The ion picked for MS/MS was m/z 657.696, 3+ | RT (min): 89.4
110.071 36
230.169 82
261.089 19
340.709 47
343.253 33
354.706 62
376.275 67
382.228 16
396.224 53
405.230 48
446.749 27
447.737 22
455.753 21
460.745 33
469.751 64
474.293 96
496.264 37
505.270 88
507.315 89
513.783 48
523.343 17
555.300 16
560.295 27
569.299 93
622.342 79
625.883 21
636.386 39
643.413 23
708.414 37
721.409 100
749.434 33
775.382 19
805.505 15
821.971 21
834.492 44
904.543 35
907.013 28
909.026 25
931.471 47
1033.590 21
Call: [TMT6plex]-IMPHTEAQIVDMK[TMT6plex] - secure, 99%
Modifications: a TMT 6/10/11-plex tag on the N-terminus and a TMT 6/10/11-plex tag on K13; Calculated mass: 1970.0735 Da; Intensity explained: 67%; Cleavages seen: 11 of 12; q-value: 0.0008; From protein: Medium-chain acyl-CoA ligase ACSF2, mitochondrial (ACSF2, A0ABI8ADC0); Protein positions: 408-420; Taxon: Felis catus
Peak labels:
376.28	y1
507.32	y2
622.34	y3
721.41	y4
834.49	y5
1033.59	y7
343.25	b1
474.29	b2
354.71	b4^2
405.23	b5^2
469.75	b6^2
505.27	b7^2
569.30	b8^2
396.22	b5-H2O^2
460.75	b6-H2O^2
496.26	b7-H2O^2
560.30	b8-H2O^2
110.07	imm(H)
230.17	intact tag

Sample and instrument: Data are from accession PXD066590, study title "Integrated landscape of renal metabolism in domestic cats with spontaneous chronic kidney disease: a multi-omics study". Material from Felis catus was analysed. Recorded for this sample: material: kidney medulla. The proteins had been digested by trypsin. Instrument = Orbitrap Fusion Lumos.